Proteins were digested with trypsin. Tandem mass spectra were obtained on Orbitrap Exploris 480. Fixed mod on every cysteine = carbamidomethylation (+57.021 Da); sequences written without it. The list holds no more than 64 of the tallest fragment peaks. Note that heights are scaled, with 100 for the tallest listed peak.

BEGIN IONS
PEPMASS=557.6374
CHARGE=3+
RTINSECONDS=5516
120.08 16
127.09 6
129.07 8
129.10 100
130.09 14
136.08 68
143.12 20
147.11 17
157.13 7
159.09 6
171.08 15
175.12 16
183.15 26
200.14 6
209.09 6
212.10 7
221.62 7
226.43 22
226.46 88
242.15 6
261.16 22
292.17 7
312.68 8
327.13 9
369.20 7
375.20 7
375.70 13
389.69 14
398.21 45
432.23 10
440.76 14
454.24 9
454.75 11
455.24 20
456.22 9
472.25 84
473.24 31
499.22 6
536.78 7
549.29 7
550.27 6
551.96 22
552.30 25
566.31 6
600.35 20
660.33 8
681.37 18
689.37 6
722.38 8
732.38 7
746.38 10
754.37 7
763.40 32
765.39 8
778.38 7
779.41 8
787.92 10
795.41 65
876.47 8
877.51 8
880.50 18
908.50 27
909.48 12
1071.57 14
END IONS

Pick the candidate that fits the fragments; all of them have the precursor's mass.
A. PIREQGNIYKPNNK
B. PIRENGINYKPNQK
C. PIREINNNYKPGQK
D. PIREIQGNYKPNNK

A; PIREQGNIYKPNNK. b and y ions that find a matching peak: 13 for A, 1 for B, 1 for C and 9 for D.

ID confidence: firm, 99%
Ions assigned:
  129.10 y1-18
  472.25 y4
  136.08 Y immonium
  795.41 b7
  398.21 b7^2+
  763.40 y6
  908.50 b8
  183.15 a2
  552.30 p-17^3+ M+1
  551.96 p-17^3+
  261.16 y2
  600.35 y5
  681.37 b6
  880.50 a8
  147.11 y1
  175.12 b3-18^2+
  1071.57 b9
  389.69 b7-17^2+
  130.09 y1-17
  454.75 b8^2+
  746.38 y6-17
  454.24 y4-18
  722.38 y12-17^2+
  312.68 b5^2+
  375.20 y3
  292.17 y5-17^2+
  778.38 b7-17
  212.10 int. PN